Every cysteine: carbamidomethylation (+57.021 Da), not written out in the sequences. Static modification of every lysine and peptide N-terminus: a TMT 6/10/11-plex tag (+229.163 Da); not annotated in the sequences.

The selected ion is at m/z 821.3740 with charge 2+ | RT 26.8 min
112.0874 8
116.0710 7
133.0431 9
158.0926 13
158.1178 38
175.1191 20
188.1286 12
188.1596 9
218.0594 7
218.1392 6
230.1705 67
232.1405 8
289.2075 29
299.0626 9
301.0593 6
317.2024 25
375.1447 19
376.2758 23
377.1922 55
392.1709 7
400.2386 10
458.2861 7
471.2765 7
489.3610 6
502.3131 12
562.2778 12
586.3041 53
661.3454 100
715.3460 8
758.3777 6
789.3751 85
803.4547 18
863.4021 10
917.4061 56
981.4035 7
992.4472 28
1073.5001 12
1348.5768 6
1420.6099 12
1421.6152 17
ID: SM(ox)ADESDVGICGR
ID confidence: almost certain, 99%
Also possible: nothing close
Calculated mass: 1640.7337 Da
Bond coverage: 8 of 12
Protein's organism: Mus musculus
Residues the ladder does not order: M2-D4, S6-D7, G9-I10
Assignments: 661.35: y6; 789.38: parent-CH4SO++; 230.17: tag ion; 917.41: b7-CH4SO; 586.30: b4-CH4SO; 289.21: a1; 992.45: y9; 317.20: b1; 175.12: y1; 375.14: y3-NH3; 158.09: y1-NH3; 1073.50: b9-CH4SO; 562.28: y5; 400.24: b2-CH4SO; 863.40: y8; 133.04: imm. C(cam); 715.35: b5-CH4SO; 232.14: y2; 112.09: imm. R-NH3; 392.17: y3; 471.28: b3-CH4SO; 981.40: b7

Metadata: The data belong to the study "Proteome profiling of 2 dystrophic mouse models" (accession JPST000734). Biological source: Mus musculus. Conditions of this sample: strain: C57BL/6 background; material: tibialis anterior muscle; health: mixed: healthy and Duchenne muscular dystrophy models; multiplexed genotypes: wild type, mdx, mdx52 (3 mice each); fraction: IEF fraction 14. The peptides result from digestion with trypsin. Note that the data were acquired on Q Exactive with HCD fragmentation.